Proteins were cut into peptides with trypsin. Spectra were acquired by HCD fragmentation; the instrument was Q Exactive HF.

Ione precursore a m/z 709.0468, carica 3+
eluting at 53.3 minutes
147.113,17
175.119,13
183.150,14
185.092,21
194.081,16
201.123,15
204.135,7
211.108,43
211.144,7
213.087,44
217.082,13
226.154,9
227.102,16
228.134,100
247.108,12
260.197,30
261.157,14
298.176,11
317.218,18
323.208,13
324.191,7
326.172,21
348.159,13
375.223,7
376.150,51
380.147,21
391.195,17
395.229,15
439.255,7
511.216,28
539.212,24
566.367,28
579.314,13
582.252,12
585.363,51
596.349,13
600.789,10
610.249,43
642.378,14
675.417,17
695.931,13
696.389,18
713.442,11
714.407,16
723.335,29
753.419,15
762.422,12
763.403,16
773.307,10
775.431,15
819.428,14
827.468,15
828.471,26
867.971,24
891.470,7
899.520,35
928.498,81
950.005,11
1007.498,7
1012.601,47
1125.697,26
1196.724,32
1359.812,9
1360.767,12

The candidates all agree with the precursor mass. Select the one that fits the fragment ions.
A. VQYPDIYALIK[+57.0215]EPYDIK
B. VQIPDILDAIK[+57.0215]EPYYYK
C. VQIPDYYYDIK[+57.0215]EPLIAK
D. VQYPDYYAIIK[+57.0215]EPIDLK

Option D. Count the b and y ions that match: 7 for A, 2 for B, 2 for C and 14 for D.

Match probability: 90%
Fragment ions: y1 at 147.113, b2-17 at 211.108, b2 at 228.134, y2 at 260.197, internal-PID at 326.172, y3 at 375.223, internal-YPD at 376.150, b3 at 391.195, internal-PIDL at 439.255, internal-YPDY at 539.212, y5 at 585.363, internal-PDYYA at 610.249, y6-18 at 696.389, y6 at 714.407, internal-PDYYAI at 723.335, y12-17(2+) at 753.419, b13(2+) at 819.428, y14(2+) at 867.971, y7 at 899.520, y8 at 1012.601, y9 at 1125.697, y10 at 1196.724, y11 at 1359.812